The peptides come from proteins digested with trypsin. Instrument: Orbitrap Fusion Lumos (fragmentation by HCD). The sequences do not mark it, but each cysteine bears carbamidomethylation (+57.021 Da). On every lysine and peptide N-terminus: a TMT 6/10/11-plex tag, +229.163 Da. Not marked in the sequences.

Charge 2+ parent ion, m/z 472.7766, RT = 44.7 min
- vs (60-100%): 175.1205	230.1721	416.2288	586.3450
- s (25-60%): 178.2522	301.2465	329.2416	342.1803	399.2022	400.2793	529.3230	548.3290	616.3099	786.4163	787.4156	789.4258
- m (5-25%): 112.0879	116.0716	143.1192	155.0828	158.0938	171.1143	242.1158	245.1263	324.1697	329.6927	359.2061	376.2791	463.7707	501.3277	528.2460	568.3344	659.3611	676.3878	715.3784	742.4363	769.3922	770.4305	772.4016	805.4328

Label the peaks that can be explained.
175.12: y1 +R, 359.21: y3 +PS, 416.23: y4 +G, 616.31: y6 +AE, 329.24: b1 +V, 400.28: b2 +A, 529.32: b3 +E, 586.35: b4 +G, 770.43: b6 +PS, 158.09: y1-NH3, 245.13: y2-NH3, 342.18: y3-NH3, 399.20: y4-NH3, 528.25: y5-NH3, 568.33: b4-H2O, 301.25: a1, 501.33: a3, 742.44: a6, 463.77: precursor-H2O^2, 155.08: int GP, 242.12: int GPS, 112.09: imm. R-NH3, 230.17: cleaved tag

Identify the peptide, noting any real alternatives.
VAEGPSR
Probability correct: 0.95
Alternatives: nothing close

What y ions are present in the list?
y1, y3, y4 and y6.